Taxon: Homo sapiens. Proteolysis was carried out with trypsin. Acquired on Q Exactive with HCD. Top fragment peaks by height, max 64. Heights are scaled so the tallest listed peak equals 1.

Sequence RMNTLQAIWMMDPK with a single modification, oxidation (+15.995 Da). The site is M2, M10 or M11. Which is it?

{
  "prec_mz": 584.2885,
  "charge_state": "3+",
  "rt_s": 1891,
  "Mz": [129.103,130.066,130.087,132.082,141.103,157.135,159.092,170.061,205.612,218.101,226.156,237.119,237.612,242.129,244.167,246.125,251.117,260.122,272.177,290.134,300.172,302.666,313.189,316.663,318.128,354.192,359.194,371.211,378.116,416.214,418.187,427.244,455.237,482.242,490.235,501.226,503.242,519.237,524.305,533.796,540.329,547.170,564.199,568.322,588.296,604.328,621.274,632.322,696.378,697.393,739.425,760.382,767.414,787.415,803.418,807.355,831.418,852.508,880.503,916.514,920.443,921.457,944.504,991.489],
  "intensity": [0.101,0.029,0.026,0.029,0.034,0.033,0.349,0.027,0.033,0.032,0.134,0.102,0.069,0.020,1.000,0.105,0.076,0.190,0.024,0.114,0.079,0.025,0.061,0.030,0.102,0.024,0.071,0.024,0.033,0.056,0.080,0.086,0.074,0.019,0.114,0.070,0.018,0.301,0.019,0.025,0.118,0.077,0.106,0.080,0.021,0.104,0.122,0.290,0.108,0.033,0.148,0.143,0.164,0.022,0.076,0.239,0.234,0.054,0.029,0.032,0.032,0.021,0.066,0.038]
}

The ions b4+ at 519.237, b5+ at 632.322 and y6+ at 807.355 fit M2 and not M10. Judged by b4+ at 519.237, b5+ at 632.322 and y6+ at 807.355, the fit is to M2 and not to M11. The location is M2: RM(+15.99)NTLQAIWMMDPK.

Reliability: secure, 99%
Fragment assignments:
129.10: y1-H2O+
130.09: y1-NH3+
159.09: W immonium
226.16: y2-H2O+
244.17: y2+
251.12: b4-H2O++
260.12: b4++
272.18: internal-IW-CO
290.13: internal-WM-CO
300.17: internal-IW
313.19: internal-LQA
316.66: b5++
318.13: internal-WM
354.19: b3-CH4SO+
359.19: y3+
371.21: internal-AIW
378.12: internal-MMD
416.21: b7++
418.19: b3+
455.24: b4-CH4SO+
490.24: y4+
501.23: b4-H2O+
519.24: b4+
564.20: internal-WMMD
568.32: b5-CH4SO+
604.33: a5+
621.27: y5+
632.32: b5+
696.38: b6-CH4SO+
760.38: b6+
803.42: a7+
807.36: y6+
831.42: b7+
880.50: b8-CH4SO+
920.44: y7+
944.50: b8+
991.49: y8+